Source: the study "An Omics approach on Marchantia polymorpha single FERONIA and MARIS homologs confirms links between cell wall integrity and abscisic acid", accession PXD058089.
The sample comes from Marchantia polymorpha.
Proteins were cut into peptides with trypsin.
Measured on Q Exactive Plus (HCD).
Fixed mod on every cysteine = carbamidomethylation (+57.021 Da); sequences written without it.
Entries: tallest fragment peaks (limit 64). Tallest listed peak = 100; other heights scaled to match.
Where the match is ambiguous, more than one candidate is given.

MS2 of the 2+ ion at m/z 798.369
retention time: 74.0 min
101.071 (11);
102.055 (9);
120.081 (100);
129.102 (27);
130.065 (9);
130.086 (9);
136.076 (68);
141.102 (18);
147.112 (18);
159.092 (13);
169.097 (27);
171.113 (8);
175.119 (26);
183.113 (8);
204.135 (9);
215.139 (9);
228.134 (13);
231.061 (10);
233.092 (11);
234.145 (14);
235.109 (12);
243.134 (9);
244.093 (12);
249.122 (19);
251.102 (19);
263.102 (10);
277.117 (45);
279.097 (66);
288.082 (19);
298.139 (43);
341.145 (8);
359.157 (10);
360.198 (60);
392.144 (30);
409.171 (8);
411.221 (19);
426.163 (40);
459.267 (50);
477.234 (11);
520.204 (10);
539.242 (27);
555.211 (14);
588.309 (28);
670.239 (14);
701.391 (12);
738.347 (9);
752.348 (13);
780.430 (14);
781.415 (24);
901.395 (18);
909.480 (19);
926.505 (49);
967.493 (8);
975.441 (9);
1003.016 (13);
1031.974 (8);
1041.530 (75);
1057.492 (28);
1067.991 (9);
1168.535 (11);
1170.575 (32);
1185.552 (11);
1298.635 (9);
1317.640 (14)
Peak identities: y1 +R at 175.119, y3 +GQ at 360.198, y4 +V at 459.267, y5 +E at 588.309, y6 +L at 701.391, y8 +QP at 926.505, y9 +D at 1041.530, y10 +E at 1170.575, y11 +F at 1317.640, b2 +YD at 279.097, b3 +F at 426.163, b4 +E at 555.211, b5 +D at 670.239, y7-H2O at 780.430, y7-NH3 at 781.415, y8-NH3 at 909.480, a2 at 251.102, int(LE-CO) at 215.139, int(DF-CO) at 235.109, int(LE) at 243.134, int(DQ) at 244.093, int(FE-CO) at 249.122, int(DF) at 263.102, int(FE) at 277.117, int(DQP) at 341.145, int(DFE) at 392.144, int(FEDQ) at 520.204, Q immonium at 101.071, E immonium at 102.055, F immonium at 120.081, Y immonium at 136.076
Potential peptides:
- YDFEDQPLEVGQR: 99%
Modified residues: none | Calculated monoisotopic mass: 1594.7264 Da | Cleavages seen: 9 of 12 | Protein: ABC transporter domain-containing protein (Mp_6g20200, A0AAF6BU34) | Protein positions: 456-468 | Species: Marchantia polymorpha | Observed mass: 1594.723 Da